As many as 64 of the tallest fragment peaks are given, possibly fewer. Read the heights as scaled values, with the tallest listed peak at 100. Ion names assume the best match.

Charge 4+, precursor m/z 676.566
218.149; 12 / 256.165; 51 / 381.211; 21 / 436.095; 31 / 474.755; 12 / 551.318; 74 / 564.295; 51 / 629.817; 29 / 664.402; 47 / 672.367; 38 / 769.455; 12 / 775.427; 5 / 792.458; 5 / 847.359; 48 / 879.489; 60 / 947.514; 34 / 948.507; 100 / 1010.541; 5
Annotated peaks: 218.149 -> y2+ | 381.211 -> y3+ | 551.318 -> y5+ | 664.402 -> y6+ | 792.458 -> y7+ | 879.489 -> y8+ | 1010.541 -> y9+ | 564.295 -> b10++ | 629.817 -> b11++ | 847.359 -> b14++ | 775.427 -> y7-NH3+ | 436.095 -> internal-C(cam)C(cam)D
Candidate sequences:
1) GLDKTHNFTLMC(cam)C(cam)DMSQLGLYAK (confidence 90%)
Modifications: carbamidomethylation on C12 and carbamidomethylation on C13
Theoretical neutral mass: 2702.2325 Da
Intensity explained: 61%
Bonds covered: 9 of 22
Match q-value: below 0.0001
Residues the ladder does not order: G1-L10, C12-D14, G19-L20, A22-K23

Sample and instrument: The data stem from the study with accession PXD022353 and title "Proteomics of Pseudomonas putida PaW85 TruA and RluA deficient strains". The sample derives from Pseudomonas putida KT2440. Enzymatic digestion was performed using trypsin. Measurements were performed with LTQ Orbitrap XL as the instrument.